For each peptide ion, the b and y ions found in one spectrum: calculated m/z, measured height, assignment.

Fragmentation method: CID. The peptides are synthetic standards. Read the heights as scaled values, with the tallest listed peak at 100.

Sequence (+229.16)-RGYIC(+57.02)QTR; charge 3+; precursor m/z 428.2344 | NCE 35
175.119 [21] <y1>,
193.639 [6] <b1^2>,
222.150 [7] <b2^2>,
276.167 [10] <y2>,
282.632 [6] <y4^2>,
303.682 [7] <b3^2>,
339.174 [6] <y5^2>,
360.224 [12] <b4^2>,
386.271 [11] <b1>,
404.225 [29] <y3>,
440.239 [18] <b5^2>,
443.293 [3] <b2>,
449.216 [15] <y7^2>,
504.268 [39] <b6^2>,
554.792 [24] <b7^2>,
564.256 [100] <y4>,
606.356 [3] <b3>,
677.340 [8] <y5>,
719.440 [3] <b4>,
840.403 [3] <y6>,
897.425 [4] <y7>

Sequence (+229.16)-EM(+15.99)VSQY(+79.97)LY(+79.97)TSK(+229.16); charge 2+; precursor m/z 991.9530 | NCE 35
359.213 [34] <b1>,
376.276 [38] <y1>,
463.308 [31] <y2>,
506.248 [35] <b2>,
564.355 [35] <y3>,
605.317 [62] <b3>,
646.282 [1] <y7^2>,
689.798 [1] <y8^2>,
692.349 [22] <b4>,
739.333 [3] <y9^2>,
807.385 [23] <y4>,
812.850 [4] <y10^2>,
820.407 [25] <b5>,
920.469 [100] <y5>,
1063.437 [18] <b6>,
1163.499 [36] <y6>,
1176.521 [17] <b7>,
1291.557 [2] <y7>,
1378.589 [94] <y8>,
1419.551 [13] <b8>,
1477.658 [26] <y9>,
1520.598 [4] <b9>,
1607.630 [6] <b10>,
1624.693 [10] <y10>

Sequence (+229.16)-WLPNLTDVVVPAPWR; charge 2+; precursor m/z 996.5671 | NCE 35
416.250 [29] <b1>,
458.251 [2] <y3>,
462.277 [2] <y8^2>,
529.334 [37] <b2>,
626.341 [32] <y5>,
626.856 [6] <y11^2>,
725.409 [17] <y6>,
732.404 [1] <y13^2>,
740.429 [6] <b4>,
824.478 [6] <y7>,
853.513 [12] <b5>,
923.546 [59] <y8>,
954.561 [12] <b6>,
1038.573 [3] <y9>,
1069.588 [42] <b7>,
1139.621 [9] <y10>,
1168.656 [13] <b8>,
1252.705 [2] <y11>,
1267.725 [15] <b9>,
1366.793 [24] <b10>,
1463.846 [100] <b11>,
1534.883 [4] <b12>,
1576.885 [16] <y14>

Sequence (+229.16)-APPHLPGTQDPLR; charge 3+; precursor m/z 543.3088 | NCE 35
301.207 [9] <b1>,
316.690 [100] <b4^2>,
373.232 [44] <b5^2>,
385.256 [26] <y3>,
398.260 [11] <b2>,
421.758 [1] <b6^2>,
442.235 [52] <y8^2>,
450.269 [2] <b7^2>,
495.313 [8] <b3>,
498.777 [27] <y9^2>,
500.283 [3] <y4>,
500.793 [2] <b8^2>,
622.335 [37] <b10^2>,
628.341 [2] <y5>,
632.372 [17] <b4>,
670.862 [1] <b11^2>,
727.404 [2] <b12^2>,
729.389 [2] <y6>,
745.456 [32] <b5>,
786.410 [4] <y7>,
883.463 [74] <y8>,
996.547 [3] <y9>

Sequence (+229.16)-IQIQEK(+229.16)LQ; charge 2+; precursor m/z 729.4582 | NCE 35
343.254 [20] <b1>,
373.734 [2] <y4^2>,
437.763 [1] <y5^2>,
471.313 [26] <b2>,
558.335 [4] <y7^2>,
584.397 [15] <b3>,
599.882 [78] <b6^2>,
617.418 [22] <y3>,
656.424 [100] <b7^2>,
712.456 [41] <b4>,
746.461 [10] <y4>,
841.498 [15] <b5>,
874.520 [16] <y5>,
987.604 [17] <y6>,
1115.662 [24] <y7>,
1198.756 [2] <b6>

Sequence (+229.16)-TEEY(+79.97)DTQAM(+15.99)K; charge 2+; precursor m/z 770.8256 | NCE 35
294.148 [6] <y2>,
331.218 [4] <b1>,
365.185 [9] <y3>,
460.260 [40] <b2>,
476.678 [6] <y7^2>,
493.244 [10] <y4>,
589.303 [100] <b3>,
594.292 [90] <y5>,
605.720 [7] <y9^2>,
709.319 [52] <y6>,
832.333 [6] <b4>,
947.360 [57] <b5>,
952.348 [2] <y7>,
1048.407 [5] <b6>,
1081.391 [7] <y8>,
1176.466 [20] <b7>,
1210.433 [5] <y9>,
1247.503 [19] <b8>,
1394.538 [7] <b9>

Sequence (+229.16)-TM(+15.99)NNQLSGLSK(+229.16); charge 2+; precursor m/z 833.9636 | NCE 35
331.218 [20] <b1>,
376.276 [67] <y1>,
417.268 [2] <y6^2>,
463.308 [72] <y2>,
478.253 [8] <b2>,
576.392 [17] <y3>,
592.296 [18] <b3>,
633.413 [85] <y4>,
668.858 [3] <y10^2>,
706.339 [27] <b4>,
720.445 [100] <y5>,
833.529 [2] <y6>,
947.482 [37] <b6>,
961.588 [30] <y7>,
1034.514 [33] <b7>,
1075.631 [20] <y8>,
1091.535 [10] <b8>,
1189.674 [27] <y9>,
1204.619 [37] <b9>,
1291.651 [48] <b10>,
1336.709 [13] <y10>